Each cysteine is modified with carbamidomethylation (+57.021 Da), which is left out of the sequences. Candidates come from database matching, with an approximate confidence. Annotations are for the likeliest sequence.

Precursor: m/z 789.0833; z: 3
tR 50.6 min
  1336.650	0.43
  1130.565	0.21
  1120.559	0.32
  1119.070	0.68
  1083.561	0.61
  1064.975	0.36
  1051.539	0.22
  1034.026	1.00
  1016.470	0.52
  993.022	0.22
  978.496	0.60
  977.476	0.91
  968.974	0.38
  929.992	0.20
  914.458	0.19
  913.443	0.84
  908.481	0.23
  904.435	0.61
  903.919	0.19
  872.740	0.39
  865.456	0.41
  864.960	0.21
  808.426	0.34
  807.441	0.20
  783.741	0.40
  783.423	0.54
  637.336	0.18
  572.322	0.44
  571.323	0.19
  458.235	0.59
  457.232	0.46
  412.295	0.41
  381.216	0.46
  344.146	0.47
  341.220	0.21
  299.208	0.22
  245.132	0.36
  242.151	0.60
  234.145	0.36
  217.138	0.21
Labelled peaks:
234.145 → y2 +SK
381.216 → y3 +F
637.336 → y5 +QQ
807.441 → y7 +GI
908.481 → y8 +T
913.443 → y17^2
977.476 → y18^2 +Q
1034.026 → y19^2 +L
1083.561 → y20^2 +V
1119.070 → y21^2 +A
299.208 → b3 +KAV
412.295 → b4 +L
808.426 → b16^2
864.960 → b17^2 +I
993.022 → b19^2 +QQ
904.435 → y17-H2O^2
968.974 → y18-NH3^2
783.423 → parent-NH3^3
242.151 → internal LQ
341.220 → internal VLQ
865.456 → b17^2 M+1
Possible sequences:
1. KAVLQSMSGRDGNITGIQQFSK - 0.99
PTMs: none; Chemical formula: C100H169N31O33S; Mass error: +2.6 ppm; Intensity explained: 59%; Protein: Chromodomain-helicase-DNA-binding protein 8 (CHD8, Q9HCK8); Location: 1279-1300; Organism: Homo sapiens; Neutral mass: 2364.228 Da

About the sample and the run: The biological source of the sample is Homo sapiens. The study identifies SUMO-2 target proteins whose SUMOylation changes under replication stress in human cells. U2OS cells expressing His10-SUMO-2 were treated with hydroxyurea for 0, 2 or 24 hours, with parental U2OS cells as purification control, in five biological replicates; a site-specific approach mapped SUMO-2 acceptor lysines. Sample conditions: strain: U2OS; treatment: hydroxyurea; time: 2 h; extract: His10-SUMO-2 conjugate purification (denaturing). Fragmentation technique: HCD.